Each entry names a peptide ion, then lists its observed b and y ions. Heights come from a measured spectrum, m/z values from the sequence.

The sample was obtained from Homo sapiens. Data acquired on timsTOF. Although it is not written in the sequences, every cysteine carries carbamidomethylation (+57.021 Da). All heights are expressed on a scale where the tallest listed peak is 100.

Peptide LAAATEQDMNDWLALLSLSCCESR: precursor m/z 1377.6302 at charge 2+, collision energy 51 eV
711.255 | 100 [y5]
798.287 | 42 [y6]
800.378 | 32 [b8]
911.371 | 53 [y7]
931.419 | 53 [b9]
998.403 | 74 [y8]
1111.487 | 59 [y9]
1295.608 | 52 [y11]

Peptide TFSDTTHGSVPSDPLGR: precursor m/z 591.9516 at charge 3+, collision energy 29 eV
442.277 | 70 [y4]
662.336 | 82 [y13(2+)]
741.389 | 65 [y7]
763.366 | 100 [y15(2+)]
836.900 | 77 [y16(2+)]
984.511 | 46 [y10]

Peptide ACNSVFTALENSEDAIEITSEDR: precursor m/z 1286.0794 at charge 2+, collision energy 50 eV
532.218 | 100 [b5]
1093.498 | 57 [b10]
1207.541 | 40 [b11]
1277.586 | 36 [y11]
1364.618 | 53 [y12]
1423.616 | 74 [b13]

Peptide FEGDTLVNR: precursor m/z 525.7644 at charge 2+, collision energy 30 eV
277.118 | 8 [b2]
289.162 | 5 [y2]
334.140 | 1 [b3]
388.230 | 11 [y3]
449.167 | 3 [b4]
501.314 | 11 [y4]
550.214 | 2 [b5]
602.362 | 22 [y5]
663.298 | 1 [b6]
717.389 | 8 [y6]
762.367 | 1 [b7]
774.410 | 100 [y7]
903.453 | 21 [y8]

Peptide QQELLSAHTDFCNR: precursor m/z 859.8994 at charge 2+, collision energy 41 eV
386.167 | 52 [b3]
449.193 | 97 [y3]
596.261 | 62 [y4]
612.335 | 66 [b5]
711.288 | 100 [y5]
812.336 | 54 [y6]
907.463 | 89 [b8]
949.394 | 41 [y7]
1008.511 | 75 [b9]
1020.432 | 62 [y8]
1107.464 | 75 [y9]
1220.548 | 55 [y10]
1333.632 | 36 [y11]
1462.674 | 39 [y12]

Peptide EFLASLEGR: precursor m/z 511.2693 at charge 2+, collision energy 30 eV
277.118 | 6 [b2]
474.267 | 8 [y4]
561.299 | 8 [y5]
632.336 | 100 [y6]
661.356 | 4 [b6]
745.420 | 24 [y7]
790.398 | 7 [b7]
892.489 | 4 [y8]